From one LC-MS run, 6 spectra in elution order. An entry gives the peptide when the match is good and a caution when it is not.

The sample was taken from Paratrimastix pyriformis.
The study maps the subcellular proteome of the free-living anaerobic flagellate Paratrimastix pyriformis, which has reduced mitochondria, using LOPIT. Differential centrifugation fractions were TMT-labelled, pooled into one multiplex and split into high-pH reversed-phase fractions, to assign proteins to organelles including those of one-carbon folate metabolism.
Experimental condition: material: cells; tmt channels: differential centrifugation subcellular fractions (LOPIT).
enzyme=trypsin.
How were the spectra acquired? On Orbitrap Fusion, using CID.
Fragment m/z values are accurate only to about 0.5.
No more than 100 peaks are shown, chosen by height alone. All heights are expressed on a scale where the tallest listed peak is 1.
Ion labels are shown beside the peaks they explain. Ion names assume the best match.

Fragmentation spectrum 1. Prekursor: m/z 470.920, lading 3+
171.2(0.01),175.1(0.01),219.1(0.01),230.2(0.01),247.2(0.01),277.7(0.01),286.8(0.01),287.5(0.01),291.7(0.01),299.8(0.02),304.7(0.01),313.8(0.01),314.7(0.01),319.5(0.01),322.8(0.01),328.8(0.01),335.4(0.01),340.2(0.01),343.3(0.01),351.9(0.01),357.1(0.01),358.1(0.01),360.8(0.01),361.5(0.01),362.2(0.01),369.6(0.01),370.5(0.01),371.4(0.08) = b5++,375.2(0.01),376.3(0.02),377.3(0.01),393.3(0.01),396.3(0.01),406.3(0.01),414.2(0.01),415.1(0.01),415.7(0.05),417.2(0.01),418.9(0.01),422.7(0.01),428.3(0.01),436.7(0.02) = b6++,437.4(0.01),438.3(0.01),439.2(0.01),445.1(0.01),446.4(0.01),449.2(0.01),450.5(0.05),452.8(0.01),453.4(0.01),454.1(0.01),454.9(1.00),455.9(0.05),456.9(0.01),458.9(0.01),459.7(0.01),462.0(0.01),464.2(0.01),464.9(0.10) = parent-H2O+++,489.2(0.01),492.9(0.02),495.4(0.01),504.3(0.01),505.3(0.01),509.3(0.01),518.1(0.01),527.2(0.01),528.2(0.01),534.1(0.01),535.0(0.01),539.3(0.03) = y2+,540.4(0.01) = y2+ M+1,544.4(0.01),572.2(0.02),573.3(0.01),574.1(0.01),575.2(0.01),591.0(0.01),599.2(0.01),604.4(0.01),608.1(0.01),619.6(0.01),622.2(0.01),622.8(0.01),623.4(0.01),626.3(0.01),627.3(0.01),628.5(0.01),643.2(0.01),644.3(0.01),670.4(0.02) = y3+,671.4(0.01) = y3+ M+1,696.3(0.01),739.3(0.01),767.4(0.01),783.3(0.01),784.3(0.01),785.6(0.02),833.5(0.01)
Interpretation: [+229.1629]-TGTHN[+0.9840]MYK[+229.1629]
Estimated probability: 0.99
Runners-up: -

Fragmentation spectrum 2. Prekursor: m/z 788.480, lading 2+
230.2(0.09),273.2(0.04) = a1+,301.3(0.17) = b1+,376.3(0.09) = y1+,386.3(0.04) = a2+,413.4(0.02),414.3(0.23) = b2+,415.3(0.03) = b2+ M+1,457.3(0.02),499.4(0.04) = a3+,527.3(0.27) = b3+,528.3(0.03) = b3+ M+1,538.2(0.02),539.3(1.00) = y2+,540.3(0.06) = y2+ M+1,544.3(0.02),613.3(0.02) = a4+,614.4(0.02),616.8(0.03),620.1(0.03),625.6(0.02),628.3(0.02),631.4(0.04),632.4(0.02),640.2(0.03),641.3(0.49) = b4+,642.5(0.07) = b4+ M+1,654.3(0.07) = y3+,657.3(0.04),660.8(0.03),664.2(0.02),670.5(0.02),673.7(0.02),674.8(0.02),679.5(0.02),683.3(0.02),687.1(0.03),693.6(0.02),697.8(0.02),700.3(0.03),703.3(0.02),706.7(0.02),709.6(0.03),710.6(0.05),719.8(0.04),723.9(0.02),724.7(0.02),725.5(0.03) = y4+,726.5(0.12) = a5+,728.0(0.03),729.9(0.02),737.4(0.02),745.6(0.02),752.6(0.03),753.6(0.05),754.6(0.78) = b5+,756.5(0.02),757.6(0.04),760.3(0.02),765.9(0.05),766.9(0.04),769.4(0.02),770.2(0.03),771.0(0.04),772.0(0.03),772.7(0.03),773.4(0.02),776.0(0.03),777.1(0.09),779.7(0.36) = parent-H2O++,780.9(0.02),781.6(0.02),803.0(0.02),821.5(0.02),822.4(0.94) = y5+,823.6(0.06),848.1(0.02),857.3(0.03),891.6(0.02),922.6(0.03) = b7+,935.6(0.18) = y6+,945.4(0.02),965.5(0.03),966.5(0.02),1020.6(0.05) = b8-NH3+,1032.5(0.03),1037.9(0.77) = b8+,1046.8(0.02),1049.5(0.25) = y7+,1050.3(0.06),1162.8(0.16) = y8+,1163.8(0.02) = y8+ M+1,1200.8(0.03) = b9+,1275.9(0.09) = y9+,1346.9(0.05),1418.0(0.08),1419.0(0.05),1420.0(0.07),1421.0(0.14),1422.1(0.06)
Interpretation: [+229.1629]-ALLNLPAN[+0.9840]YK[+229.1629]
Estimated probability: 0.99
Runners-up: -

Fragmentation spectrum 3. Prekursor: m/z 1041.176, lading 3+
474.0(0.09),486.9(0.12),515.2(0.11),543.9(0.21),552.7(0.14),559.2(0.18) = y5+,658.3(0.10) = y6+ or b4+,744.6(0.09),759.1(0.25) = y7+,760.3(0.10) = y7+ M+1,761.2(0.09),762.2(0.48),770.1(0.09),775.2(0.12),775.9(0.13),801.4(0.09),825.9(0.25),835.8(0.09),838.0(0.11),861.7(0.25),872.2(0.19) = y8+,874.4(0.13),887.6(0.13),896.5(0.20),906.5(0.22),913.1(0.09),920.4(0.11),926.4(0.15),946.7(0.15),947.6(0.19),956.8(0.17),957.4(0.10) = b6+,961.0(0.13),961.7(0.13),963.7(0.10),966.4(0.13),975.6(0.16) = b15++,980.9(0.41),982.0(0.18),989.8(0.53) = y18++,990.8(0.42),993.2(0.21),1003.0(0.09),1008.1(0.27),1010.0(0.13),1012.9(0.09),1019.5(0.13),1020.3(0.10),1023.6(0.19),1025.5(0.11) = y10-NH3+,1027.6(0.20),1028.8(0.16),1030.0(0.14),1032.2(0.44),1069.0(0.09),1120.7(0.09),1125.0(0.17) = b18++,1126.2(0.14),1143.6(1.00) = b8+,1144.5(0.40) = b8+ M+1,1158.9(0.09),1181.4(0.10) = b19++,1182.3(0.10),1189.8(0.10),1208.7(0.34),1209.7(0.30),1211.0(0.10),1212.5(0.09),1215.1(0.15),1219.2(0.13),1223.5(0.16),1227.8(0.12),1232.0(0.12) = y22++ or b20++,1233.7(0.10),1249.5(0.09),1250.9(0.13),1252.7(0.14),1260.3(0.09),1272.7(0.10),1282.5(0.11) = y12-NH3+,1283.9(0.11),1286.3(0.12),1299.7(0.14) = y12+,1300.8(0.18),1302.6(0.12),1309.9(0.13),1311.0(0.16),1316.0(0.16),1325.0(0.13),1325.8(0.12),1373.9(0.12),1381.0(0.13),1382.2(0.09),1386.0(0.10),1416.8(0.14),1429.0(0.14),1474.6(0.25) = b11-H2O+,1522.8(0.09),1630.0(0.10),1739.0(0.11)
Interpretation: [+229.1629]-GQNEIWADPDHTVEQEGLLTVGPDDR via the M+1 peak
Estimated probability: 0.99
Runners-up: -

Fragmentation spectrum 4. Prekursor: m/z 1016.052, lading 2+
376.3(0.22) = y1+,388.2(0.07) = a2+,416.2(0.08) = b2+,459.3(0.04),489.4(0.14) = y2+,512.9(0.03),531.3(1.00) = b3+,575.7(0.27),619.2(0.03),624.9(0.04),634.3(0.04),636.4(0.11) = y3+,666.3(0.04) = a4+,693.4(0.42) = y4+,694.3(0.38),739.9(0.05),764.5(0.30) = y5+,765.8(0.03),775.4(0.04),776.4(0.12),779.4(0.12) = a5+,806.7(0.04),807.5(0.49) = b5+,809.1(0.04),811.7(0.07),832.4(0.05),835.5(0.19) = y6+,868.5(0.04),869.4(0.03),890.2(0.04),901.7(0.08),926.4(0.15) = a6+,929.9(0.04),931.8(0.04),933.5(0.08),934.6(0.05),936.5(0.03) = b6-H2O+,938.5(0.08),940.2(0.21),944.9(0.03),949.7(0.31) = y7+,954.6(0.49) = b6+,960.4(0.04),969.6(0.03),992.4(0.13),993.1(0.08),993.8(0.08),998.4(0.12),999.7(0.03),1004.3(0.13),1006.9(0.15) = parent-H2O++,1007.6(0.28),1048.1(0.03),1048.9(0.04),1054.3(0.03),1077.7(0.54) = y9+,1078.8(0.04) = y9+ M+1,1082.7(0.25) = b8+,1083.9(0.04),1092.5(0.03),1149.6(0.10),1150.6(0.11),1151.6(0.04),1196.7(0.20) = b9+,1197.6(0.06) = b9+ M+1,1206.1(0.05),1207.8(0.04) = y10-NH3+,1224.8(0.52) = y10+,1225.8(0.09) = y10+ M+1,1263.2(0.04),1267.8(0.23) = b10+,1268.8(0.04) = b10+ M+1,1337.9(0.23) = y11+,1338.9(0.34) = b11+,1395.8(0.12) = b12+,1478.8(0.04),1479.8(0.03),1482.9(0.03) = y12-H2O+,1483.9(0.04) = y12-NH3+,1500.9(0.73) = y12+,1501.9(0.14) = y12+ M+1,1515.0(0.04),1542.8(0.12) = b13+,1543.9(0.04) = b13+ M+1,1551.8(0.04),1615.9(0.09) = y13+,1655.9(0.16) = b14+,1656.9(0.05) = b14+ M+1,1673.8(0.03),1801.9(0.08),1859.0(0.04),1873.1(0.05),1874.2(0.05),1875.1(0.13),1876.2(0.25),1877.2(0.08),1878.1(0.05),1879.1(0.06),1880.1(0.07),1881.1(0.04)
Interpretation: [+229.1629]-GQ[+0.9840]DYLFGANAAGFLK[+229.1629]
Estimated probability: 0.95
Runners-up: -

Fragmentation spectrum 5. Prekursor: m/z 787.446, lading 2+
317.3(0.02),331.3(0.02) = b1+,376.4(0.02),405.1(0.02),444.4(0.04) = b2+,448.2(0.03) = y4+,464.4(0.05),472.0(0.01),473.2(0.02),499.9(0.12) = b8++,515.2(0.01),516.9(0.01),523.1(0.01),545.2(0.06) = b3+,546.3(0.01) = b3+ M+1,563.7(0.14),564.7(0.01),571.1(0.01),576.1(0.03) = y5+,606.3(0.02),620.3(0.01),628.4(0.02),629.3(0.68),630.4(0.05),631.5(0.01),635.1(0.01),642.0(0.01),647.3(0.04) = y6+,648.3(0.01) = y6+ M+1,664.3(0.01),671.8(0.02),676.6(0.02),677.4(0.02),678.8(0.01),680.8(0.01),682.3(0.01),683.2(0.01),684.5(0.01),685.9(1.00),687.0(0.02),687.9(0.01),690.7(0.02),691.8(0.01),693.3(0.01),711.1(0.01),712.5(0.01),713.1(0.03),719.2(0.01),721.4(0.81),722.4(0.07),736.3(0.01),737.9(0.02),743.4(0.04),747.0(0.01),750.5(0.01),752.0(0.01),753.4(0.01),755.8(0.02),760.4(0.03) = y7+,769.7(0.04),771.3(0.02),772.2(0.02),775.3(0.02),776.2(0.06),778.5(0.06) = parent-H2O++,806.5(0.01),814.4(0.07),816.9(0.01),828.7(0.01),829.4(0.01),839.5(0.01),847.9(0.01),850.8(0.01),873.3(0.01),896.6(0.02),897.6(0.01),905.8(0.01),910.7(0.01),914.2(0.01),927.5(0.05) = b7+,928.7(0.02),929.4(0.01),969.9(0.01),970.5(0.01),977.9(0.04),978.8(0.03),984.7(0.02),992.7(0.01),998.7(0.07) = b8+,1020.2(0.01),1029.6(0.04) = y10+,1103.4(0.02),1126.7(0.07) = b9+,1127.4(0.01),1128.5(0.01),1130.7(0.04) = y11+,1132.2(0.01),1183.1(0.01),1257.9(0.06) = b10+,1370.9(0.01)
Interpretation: [+229.1629]-TITPTALAQMIAN
Estimated probability: 0.90
Runners-up: -

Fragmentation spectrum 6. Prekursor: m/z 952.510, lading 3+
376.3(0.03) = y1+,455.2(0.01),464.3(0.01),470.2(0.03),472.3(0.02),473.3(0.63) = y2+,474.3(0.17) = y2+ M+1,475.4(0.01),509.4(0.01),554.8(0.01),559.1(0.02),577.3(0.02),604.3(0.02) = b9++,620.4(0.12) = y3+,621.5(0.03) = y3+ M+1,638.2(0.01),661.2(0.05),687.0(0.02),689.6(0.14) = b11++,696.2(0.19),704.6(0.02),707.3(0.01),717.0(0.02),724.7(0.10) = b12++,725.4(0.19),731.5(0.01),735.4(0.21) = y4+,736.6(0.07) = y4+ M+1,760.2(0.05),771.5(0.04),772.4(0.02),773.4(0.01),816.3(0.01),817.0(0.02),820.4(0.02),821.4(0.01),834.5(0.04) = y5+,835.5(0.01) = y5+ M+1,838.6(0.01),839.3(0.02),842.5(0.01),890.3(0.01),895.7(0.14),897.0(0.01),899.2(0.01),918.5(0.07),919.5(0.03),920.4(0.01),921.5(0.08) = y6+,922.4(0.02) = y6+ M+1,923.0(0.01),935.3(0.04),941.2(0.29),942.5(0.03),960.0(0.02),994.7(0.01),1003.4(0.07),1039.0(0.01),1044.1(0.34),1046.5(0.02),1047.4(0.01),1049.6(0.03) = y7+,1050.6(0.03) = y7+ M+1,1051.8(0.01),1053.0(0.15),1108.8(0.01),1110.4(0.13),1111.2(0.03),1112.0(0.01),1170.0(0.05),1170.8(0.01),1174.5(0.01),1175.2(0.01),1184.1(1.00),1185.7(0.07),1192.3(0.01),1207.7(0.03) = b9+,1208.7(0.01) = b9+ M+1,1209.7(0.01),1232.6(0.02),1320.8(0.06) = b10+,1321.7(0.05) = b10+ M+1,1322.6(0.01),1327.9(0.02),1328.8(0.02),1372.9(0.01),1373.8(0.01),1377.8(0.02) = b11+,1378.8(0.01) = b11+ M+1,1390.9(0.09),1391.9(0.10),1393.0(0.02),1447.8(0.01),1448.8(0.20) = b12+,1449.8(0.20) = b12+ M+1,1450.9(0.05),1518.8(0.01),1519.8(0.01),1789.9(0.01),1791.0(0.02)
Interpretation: [+229.1629]-DGTGFLQC[+57.0215]VLGAPM[+15.9949]IQSVDFPK[+229.1629] via the M+1 peak
Estimated probability: 0.75
Runners-up: [+229.1629]-DGTGFLQC[+57.0215]VLGAPM[+15.9949]IQ[+0.9840]SVDFPK[+229.1629] 0.15
A deamidated peptide is hard to tell from a heavier isotope of the unmodified one.